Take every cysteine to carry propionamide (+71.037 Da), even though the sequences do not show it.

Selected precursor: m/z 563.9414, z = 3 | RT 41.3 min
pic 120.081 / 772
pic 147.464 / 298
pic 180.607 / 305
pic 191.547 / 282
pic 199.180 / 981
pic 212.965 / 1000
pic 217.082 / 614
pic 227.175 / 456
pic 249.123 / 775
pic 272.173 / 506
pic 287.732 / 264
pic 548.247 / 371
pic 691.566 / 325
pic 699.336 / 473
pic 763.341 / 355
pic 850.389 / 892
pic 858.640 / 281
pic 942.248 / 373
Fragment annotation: y2+ (272.173), y4+ (548.247), y6+ (763.341), b2+ (227.175), a2+ (199.180)
Putative peptide: LLSELDQQNTEM(ox)PR [strong]
Mods: oxidation on M12 | Precursor error: -0.9 ppm | Share of listed intensity explained: 29% | Bonds covered: 4 of 13 | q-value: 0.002 | Taxon: Bos taurus | Measured neutral mass: 1688.802 Da

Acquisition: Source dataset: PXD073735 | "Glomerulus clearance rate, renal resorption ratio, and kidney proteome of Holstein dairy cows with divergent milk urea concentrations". Taxonomy: Bos taurus. Kidney cortex and medulla powder was lysed, separated by SDS-PAGE, and each lane cut into 10 slices for in-gel trypsin digestion. Peptides were run on EASY-nLC 1200 C18 nanoLC with a Q Exactive HF Orbitrap; slice data merged per animal. Recorded for this sample: strain: German Holstein; material: kidney cortex and medulla; medium: total mixed ration, 15% crude protein. Enzyme: trypsin. Instrument for these spectra: Q Exactive HF.